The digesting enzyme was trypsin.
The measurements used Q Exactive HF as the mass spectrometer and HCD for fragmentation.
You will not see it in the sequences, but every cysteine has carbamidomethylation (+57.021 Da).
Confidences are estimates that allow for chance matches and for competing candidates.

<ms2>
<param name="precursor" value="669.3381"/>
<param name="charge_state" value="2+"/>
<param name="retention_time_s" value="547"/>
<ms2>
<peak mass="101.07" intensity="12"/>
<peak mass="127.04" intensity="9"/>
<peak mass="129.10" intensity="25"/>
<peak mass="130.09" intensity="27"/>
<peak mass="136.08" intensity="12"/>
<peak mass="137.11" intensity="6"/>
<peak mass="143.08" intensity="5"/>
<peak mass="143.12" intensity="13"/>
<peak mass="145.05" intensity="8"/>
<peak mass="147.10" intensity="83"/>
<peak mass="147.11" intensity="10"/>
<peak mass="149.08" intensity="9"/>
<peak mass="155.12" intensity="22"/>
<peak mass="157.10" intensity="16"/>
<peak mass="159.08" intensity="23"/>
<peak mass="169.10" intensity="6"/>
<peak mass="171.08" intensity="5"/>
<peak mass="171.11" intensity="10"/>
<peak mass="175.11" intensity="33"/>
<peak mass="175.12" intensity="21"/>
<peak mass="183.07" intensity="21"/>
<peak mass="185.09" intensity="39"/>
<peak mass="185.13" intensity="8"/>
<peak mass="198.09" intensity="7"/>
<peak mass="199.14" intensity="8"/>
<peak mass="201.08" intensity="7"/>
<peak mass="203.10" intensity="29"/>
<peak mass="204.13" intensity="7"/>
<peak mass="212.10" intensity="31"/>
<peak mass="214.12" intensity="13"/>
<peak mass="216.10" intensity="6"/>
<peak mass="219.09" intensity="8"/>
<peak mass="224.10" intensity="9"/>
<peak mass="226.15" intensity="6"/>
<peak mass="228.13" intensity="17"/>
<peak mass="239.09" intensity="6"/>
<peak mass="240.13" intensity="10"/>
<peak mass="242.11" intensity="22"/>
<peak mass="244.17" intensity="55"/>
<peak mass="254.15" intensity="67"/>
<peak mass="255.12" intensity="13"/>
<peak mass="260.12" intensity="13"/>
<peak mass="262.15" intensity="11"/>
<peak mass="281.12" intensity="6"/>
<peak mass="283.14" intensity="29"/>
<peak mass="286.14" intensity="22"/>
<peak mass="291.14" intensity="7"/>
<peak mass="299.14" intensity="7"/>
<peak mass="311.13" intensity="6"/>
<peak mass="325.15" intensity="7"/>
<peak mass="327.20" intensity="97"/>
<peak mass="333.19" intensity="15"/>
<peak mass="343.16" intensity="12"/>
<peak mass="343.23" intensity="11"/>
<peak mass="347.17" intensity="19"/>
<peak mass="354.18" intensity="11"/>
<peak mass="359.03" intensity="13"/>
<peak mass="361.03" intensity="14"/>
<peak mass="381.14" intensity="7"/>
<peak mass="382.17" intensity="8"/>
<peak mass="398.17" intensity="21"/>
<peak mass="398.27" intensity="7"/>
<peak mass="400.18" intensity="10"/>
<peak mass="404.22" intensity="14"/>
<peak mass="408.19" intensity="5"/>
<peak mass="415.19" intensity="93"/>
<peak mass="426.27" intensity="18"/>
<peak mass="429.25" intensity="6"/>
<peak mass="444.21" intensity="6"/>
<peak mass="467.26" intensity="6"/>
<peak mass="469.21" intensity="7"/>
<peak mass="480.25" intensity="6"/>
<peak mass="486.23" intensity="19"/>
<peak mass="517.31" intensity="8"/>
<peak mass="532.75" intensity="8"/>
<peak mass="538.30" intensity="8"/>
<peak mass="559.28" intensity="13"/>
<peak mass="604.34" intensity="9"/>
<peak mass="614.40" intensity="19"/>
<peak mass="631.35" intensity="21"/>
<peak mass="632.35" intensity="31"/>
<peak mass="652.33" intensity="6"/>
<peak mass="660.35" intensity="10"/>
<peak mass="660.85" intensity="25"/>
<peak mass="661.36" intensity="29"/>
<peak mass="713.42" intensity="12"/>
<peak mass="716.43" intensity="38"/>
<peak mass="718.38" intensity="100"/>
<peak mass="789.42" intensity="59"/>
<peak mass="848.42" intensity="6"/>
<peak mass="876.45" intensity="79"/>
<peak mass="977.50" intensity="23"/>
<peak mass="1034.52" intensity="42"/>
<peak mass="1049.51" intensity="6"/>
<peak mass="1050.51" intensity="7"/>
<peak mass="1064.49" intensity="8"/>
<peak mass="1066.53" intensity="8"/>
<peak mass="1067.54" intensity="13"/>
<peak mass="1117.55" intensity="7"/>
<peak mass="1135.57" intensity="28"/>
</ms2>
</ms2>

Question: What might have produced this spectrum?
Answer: TTTGTSAGGSLAASR
Reliability: very high, 99%

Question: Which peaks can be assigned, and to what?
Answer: 175.12: y1 +R, 262.15: y2 +S, 333.19: y3 +A, 404.22: y4 +A, 517.31: y5 +L, 604.34: y6 +S, 661.36: y7 +G, 718.38: y8 +G, 789.42: y9 +A, 876.45: y10 +S, 977.50: y11 +T, 1034.52: y12 +G, 1135.57: y13 +T, 203.10: b2 +TT, 480.25: y11-H2O²⁺, 1117.55: y13-H2O, 559.28: y13-H2O²⁺, 185.09: b2-H2O, 286.14: b3-H2O, 343.16: b4-H2O, 444.21: b5-H2O, 175.11: a2, 198.09: int SAG-H2O, 216.10: int SAG, 242.11: int TTG-H2O, 260.12: int TTG